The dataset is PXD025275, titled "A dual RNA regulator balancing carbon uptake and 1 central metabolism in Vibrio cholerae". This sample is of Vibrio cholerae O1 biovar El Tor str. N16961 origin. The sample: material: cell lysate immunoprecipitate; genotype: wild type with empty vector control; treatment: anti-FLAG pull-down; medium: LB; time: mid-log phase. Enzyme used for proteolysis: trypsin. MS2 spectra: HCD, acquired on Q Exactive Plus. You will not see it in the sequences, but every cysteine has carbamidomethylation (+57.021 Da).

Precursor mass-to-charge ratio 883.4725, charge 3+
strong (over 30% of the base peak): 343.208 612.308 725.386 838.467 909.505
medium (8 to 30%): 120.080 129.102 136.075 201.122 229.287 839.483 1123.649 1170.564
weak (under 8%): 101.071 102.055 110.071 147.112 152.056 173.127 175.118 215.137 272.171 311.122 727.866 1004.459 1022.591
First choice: TVFHLGVTEADLNGATLAIIPGDPAR
Match confidence: 90%
Next best: none
PTMs: none | Formula: C118H190N32O37 | Monoisotopic mass: 2647.3970 Da | Bonds covered: 11 of 25 | Source protein: Uridine phosphorylase (VC_1034, Q9KT71) | Position in protein: 9-34 | Taxon: Vibrio cholerae | Precursor neutral mass: 2647.396 Da
Ion assignments:
* 102.06 = imm. E
* 110.07 = imm. H
* 120.08 = imm. F
* 173.13 = a2
* 175.12 = y1
* 201.12 = b2
* 215.14 = internal-TL
* 343.21 = y3
* 612.31 = y6
* 725.39 = y7
* 727.87 = b14^2
* 838.47 = y8
* 909.51 = y9
* 1022.59 = y10
* 1123.65 = y11
* 1170.56 = b11